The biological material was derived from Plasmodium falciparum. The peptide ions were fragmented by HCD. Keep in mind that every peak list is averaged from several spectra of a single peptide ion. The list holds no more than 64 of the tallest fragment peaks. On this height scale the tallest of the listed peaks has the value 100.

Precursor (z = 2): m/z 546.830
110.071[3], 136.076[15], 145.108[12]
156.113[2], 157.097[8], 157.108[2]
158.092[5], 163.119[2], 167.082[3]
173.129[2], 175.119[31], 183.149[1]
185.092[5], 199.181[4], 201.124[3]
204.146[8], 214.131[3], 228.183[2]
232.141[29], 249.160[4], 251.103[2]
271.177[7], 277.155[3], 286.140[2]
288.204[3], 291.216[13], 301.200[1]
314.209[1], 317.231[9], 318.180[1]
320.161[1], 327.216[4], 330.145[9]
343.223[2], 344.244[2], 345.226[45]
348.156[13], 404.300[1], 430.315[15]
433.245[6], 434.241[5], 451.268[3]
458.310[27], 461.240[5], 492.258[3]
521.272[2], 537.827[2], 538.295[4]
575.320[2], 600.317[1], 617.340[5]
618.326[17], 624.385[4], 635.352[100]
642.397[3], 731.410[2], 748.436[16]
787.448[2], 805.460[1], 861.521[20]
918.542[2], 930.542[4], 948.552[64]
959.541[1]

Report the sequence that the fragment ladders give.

The precursor m/z of 546.830 at charge 2+ translates to a neutral mass of 1091.645 Da.

Beginning at water plus a proton (19.018), read the y ions from the C-terminus:
y1 175.119: +156.101 = R
y2 288.204: +113.085 = L/I
y3 451.268: +163.064 = Y
y4 538.295: +87.027 = S
y5 635.352: +97.057 = P
y6 748.436: +113.084 = L/I
y7 861.521: +113.085 = L/I
Spacing between the final y ion and MH+: 231.13 = S with the terminal +144.10

b ions in order from the N-terminus, measured from a proton (1.007):
b1 232.141: +231.134 = S with the terminal +144.10
b2 345.226: +113.085 = L/I
b3 458.310: +113.084 = L/I
b5 642.397: +184.087 = perhaps P + S (order unknown)
b6 805.460: +163.063 = Y
b7 918.542: +113.082 = L/I
From the last b ion to the whole peptide (MH+, less water): 156.10 = R

The peptide matched here is (+144.10)-SLIPSYIR; its mass is calculated as 1091.646 Da. Caveat: nothing in these steps tells L from I.

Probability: 0.99
Annotation: 175.119 (y1) | 288.204 (y2) | 451.268 (y3) | 538.295 (y4) | 635.352 (y5) | 318.180 (y5++) | 748.436 (y6) | 861.521 (y7) | 232.141 (b1) | 345.226 (b2) | 458.310 (b3) | 642.397 (b5) | 805.460 (b6) | 918.542 (b7) | 157.108 (y1-H2O) | 158.092 (y1-NH3) | 271.177 (y2-NH3) | 434.241 (y3-NH3) | 521.272 (y4-NH3) | 617.340 (y5-H2O) | 618.326 (y5-NH3) | 731.410 (y6-NH3) | 327.216 (b2-H2O) | 624.385 (b5-H2O) | 787.448 (b6-H2O) | 204.146 (a1) | 317.231 (a2) | 430.315 (a3) | 537.827 (precursor-H2O++) | 157.097 (internal-PS-CO) | 167.082 (internal-PS-H2O) | 185.092 (internal-PS) | 249.160 (internal-YI-CO) | 251.103 (internal-SY) | 277.155 (internal-YI) | 330.145 (internal-PSY-H2O) | 348.156 (internal-PSY) | 461.240 (internal-IPSY) | 136.076 (immonium Y) | 145.108 (tag ion)